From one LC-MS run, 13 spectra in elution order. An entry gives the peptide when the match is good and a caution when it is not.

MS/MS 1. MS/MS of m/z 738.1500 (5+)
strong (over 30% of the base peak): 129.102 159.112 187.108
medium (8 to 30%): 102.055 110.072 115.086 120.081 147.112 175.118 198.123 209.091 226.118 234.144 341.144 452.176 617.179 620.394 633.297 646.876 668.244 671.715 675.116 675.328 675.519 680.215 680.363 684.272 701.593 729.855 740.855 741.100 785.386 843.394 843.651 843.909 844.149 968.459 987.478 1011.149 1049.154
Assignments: 102.055 = imm(E), 110.072 = imm(H), 129.102 = y1-H2O, 147.112 = y1, 159.112 = a2, 187.108 = b2, 226.118 = int(AGP), 234.144 = y2, 341.144 = int(PQD), 675.328 = b13-NH3^2+, 1049.154 = y30^3+
Peptide candidates:
1. SVEPQDAGPLERSQGDEAGGHGEDRPEPLSPKESK picked at isotope +1 (confidence 20%)
2. SVEPQ[Deamidated]DAGPLERSQGDEAGGHGEDRPEPLSPKESK (confidence 20%)
3. SVEPQDAGPLERSQ[Deamidated]GDEAGGHGEDRPEPLSPKESK (confidence 20%)

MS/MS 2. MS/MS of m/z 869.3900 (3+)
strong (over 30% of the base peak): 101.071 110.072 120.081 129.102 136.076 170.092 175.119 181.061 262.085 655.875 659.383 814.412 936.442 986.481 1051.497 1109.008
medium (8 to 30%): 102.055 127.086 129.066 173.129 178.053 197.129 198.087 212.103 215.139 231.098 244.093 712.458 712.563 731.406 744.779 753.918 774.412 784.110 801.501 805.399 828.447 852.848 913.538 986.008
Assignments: 101.071 = imm(Q), 102.055 = imm(E), 136.076 = imm(Y), 175.119 = y1, 198.087 = b2-CH4SO, 262.085 = b2, 659.383 = y5, 774.412 = y6, 805.399 = y12-H2O^2+, 814.412 = y12^2+, 936.442 = y14^2+, 1051.497 = y16^2+, 1109.008 = y17^2+
Peptide candidates:
1. NM[Oxidation]QDMVEDYRNKYEDEINKR (confidence 90%)

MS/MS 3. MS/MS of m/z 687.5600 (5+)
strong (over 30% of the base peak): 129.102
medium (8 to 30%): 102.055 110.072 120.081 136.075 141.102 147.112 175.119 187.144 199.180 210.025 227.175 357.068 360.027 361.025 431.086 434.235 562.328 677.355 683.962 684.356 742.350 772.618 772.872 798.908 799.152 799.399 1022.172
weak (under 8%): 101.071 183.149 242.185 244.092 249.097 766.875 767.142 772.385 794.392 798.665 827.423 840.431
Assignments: 101.071 = imm(Q), 102.055 = imm(E), 136.075 = imm(Y), 175.119 = y1, 242.185 = b2, 434.235 = y4, 562.328 = y5, 677.355 = y6, 1022.172 = y26^3+
Peptide candidates:
1. KLKDVLLQVDDERRN[Deamidated]AEQYKDQADKASTR (confidence 20%)
2. KLKDVLLQVDDERRNAEQ[Deamidated]YKDQADKASTR (confidence 10%)
3. KLKDVLLQ[Deamidated]VDDERRNAEQYKDQADKASTR (confidence 10%)
4. KLKDVLLQVDDERRNAEQYKDQADKASTR picked at isotope +1 (confidence 10%)

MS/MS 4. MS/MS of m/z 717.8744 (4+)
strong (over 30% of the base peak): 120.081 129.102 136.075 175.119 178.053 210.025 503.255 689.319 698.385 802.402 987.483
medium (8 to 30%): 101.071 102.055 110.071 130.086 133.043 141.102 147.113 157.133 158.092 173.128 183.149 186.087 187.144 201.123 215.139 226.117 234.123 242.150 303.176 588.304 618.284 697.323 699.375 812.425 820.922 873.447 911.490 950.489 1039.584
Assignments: 101.071 = imm(Q), 102.055 = imm(E), 133.043 = imm(C(cam)), 158.092 = y1-NH3, 175.119 = y1, 186.087 = int(AN), 242.150 = int(LQ), 303.176 = y2, 503.255 = y4, 618.284 = y5, 689.319 = y6, 698.385 = b6, 802.402 = y7, 812.425 = b7, 820.922 = b14^2+, 873.447 = y8, 911.490 = b8, 987.483 = y9, 1039.584 = b9
Peptide candidates:
1. LRAEIDNVKKQC[Carbamidomethyl]ANLQNAIADAEQR (confidence 99%)

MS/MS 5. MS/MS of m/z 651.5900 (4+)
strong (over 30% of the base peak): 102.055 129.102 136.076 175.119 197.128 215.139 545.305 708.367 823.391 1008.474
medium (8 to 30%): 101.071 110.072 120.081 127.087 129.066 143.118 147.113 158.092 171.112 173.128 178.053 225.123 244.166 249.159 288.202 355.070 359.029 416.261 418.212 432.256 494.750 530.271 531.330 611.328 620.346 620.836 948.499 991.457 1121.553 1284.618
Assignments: 101.071 = imm(Q), 102.055 = a1, 110.072 = imm(H), 136.076 = imm(Y), 143.118 = int(LG-CO), 158.092 = y1-NH3, 171.112 = int(LG), 175.119 = y1, 215.139 = a2, 225.123 = b2-H2O, 288.202 = y2, 416.261 = y3, 494.750 = b9-H2O^2+, 530.271 = b10-H2O^2+, 545.305 = y4, 708.367 = y5, 823.391 = y6, 1008.474 = y8, 1121.553 = y9, 1284.618 = y10
Peptide candidates:
1. ELGLGRHENAIKYLGQDYEQLR picked at isotope +1 (confidence 85%)

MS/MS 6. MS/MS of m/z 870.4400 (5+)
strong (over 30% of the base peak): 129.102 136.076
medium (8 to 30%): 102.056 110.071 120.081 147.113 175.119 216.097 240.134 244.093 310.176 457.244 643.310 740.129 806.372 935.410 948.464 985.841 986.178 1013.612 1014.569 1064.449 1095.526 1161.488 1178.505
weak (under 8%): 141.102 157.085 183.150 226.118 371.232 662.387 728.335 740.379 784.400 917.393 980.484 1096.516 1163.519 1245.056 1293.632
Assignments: 102.056 = imm(E), 120.081 = imm(F), 129.102 = y1-H2O, 136.076 = imm(Y), 147.113 = y1, 310.176 = y2, 371.232 = b3, 457.244 = y3, 643.310 = y5, 662.387 = b5, 806.372 = y6, 917.393 = y15^2+, 935.410 = y7, 985.841 = b24^3+, 986.178 = b24^3+ 13C, 1064.449 = y8, 1161.488 = y9-NH3, 1178.505 = y9
Peptide candidates:
1. IKEKYIDQEELNKTKPIWTRNPDDITNEEYGEFYK picked at isotope +1 (confidence 85%)

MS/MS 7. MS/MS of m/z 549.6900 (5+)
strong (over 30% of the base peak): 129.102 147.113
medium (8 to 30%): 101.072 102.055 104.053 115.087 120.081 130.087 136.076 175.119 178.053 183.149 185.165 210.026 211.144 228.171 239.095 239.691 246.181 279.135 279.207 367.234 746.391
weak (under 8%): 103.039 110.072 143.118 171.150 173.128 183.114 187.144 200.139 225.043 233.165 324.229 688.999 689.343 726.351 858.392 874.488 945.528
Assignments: 101.072 = imm(Q), 102.055 = imm(E), 104.053 = imm(M), 129.102 = y1-H2O, 130.087 = y1-NH3, 147.113 = y1, 211.144 = b2-NH3, 228.171 = b2, 246.181 = y2, 324.229 = int(PLL), 688.999 = y17^3+, 746.391 = y6, 874.488 = y7, 945.528 = y8
Peptide candidates:
1. VKPLLQ[Deamidated]VSRQEEEMMAKEEELVK (confidence 40%)
2. VKPLLQVSRQ[Deamidated]EEEMMAKEEELVK (confidence 40%)
3. VKPLLQVSRQEEEMMAKEEELVK picked at isotope +1 (confidence 5%)

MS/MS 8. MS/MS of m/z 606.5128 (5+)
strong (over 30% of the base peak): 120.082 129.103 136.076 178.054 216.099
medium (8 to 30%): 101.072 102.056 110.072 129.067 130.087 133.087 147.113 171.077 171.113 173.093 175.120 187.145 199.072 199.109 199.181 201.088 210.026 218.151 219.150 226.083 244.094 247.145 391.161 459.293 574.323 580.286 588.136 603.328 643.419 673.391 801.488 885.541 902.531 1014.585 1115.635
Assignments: 101.072 = imm(Q), 102.056 = imm(E), 120.082 = imm(F), 129.103 = y1-H2O, 130.087 = y1-NH3, 136.076 = imm(Y), 147.113 = y1, 199.072 = b2-NH3, 216.099 = b2, 218.151 = y2, 244.094 = int(DGA), 391.161 = int(NEF), 459.293 = y4, 574.323 = y5, 673.391 = y6, 801.488 = y7, 902.531 = y8
Peptide candidates:
1. TNAENEFVTIKKDVDGAYMTKVDLQAK (confidence 90%)

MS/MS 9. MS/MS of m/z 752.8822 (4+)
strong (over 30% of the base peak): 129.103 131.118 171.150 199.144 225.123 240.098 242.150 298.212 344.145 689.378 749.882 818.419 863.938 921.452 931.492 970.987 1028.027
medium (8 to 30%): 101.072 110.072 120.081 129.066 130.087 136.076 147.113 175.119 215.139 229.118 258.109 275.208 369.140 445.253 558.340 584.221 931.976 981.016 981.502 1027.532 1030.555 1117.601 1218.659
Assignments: 101.072 = imm(Q), 110.072 = imm(H), 129.103 = y1-H2O, 130.087 = y1-NH3, 147.113 = y1, 225.123 = b2-NH3, 242.150 = b2, 275.208 = y2, 344.145 = int(LDD), 749.882 = y12^2+, 863.938 = y14^2+, 921.452 = y15^2+, 970.987 = y16^2+, 1027.532 = y17^2+, 1028.027 = y17^2+ 13C
Peptide candidates:
1. LQQELDDLLVDLDHQRQSAC[Carbamidomethyl]NLEKK (confidence 90%)

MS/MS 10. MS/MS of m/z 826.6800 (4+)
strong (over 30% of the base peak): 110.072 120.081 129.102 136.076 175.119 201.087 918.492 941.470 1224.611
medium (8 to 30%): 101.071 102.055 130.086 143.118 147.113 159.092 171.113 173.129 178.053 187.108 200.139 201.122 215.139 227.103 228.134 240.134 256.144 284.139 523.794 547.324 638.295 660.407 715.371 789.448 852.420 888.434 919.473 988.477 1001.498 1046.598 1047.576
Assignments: 102.055 = imm(E), 110.072 = imm(H), 136.076 = imm(Y), 143.118 = a2, 171.113 = b2, 175.119 = y1, 523.794 = y9^2+, 547.324 = y5, 660.407 = y6, 789.448 = y7, 918.492 = y8, 1046.598 = y9
Peptide candidates:
1. IGITNHDEYSLVRELMEEKKEEITGTLR (confidence 90%)

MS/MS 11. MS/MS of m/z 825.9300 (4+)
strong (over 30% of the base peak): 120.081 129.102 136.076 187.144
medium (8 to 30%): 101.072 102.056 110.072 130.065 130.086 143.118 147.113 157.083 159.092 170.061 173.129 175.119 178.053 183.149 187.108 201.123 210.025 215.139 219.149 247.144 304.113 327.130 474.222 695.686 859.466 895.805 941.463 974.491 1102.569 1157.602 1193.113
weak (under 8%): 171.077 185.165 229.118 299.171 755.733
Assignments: 101.072 = imm(Q), 102.056 = imm(E), 175.119 = y1, 187.144 = a2, 215.139 = b2, 299.171 = int(LAN), 304.113 = int(TSD), 859.466 = y7, 974.491 = y8, 1157.602 = y19^2+, 1193.113 = y20^2+
Peptide candidates:
1. TLTSDVAN[Deamidated]LANEKEELNNKLKDVQEQLSR (confidence 60%)
2. TLTSDVANLANEKEELNNKLKDVQEQLSR picked at isotope +1 (confidence 25%)

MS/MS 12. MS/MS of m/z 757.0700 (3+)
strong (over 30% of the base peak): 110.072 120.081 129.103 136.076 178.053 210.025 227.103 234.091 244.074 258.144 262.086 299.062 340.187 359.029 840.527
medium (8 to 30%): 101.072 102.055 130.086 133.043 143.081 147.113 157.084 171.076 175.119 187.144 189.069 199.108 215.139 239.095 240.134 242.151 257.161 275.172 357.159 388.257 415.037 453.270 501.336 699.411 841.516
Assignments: 101.072 = imm(Q), 102.055 = imm(E), 110.072 = imm(H), 120.081 = imm(F), 129.103 = y1-H2O, 130.086 = y1-NH3, 133.043 = a1, 147.113 = y1, 187.144 = int(TI-CO), 199.108 = int(PE-CO), 215.139 = int(TI), 227.103 = int(PE), 234.091 = a2, 242.151 = int(IQ), 244.074 = b2-H2O, 257.161 = y2-H2O, 258.144 = y2-NH3, 262.086 = b2, 275.172 = y2, 340.187 = int(PEI), 357.159 = b3-H2O, 388.257 = y3, 453.270 = int(PEII), 501.336 = y4, 840.527 = y7
Peptide candidates:
1. C[Carbamidomethyl]TIQVTHLAQ[Deamidated]EFPEIIIQK (confidence 50%)
2. C[Carbamidomethyl]TIQ[Deamidated]VTHLAQEFPEIIIQK (confidence 20%)
3. C[Carbamidomethyl]TIQVTHLAQEFPEIIIQK picked at isotope +1 (confidence 15%)

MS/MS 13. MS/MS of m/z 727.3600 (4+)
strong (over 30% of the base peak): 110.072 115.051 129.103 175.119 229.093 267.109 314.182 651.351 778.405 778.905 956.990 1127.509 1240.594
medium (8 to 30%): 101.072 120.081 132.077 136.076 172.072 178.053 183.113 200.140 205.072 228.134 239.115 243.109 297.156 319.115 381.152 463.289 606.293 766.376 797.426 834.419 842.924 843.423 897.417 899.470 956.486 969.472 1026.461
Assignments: 101.072 = imm(Q), 115.051 = b2, 129.103 = y1-H2O, 172.072 = int(GGG), 229.093 = b3, 243.109 = int(GGGA), 463.289 = y4, 651.351 = y6, 766.376 = y7, 897.417 = y8, 1026.461 = y9, 1127.509 = y10, 1240.594 = y11
Peptide candidates:
1. GGNIGDGGGAADRVINQILTEMDGMSTKK picked at isotope +1 (confidence 90%)

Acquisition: Species of origin: Homo sapiens. Sample conditions: material: peripheral blood mononuclear cells; treatment: untreated control; extract: cytoplasmic proteins; method: LC-MS/MS, Q Exactive. The digestion used trypsin. Fragmentation technique: HCD.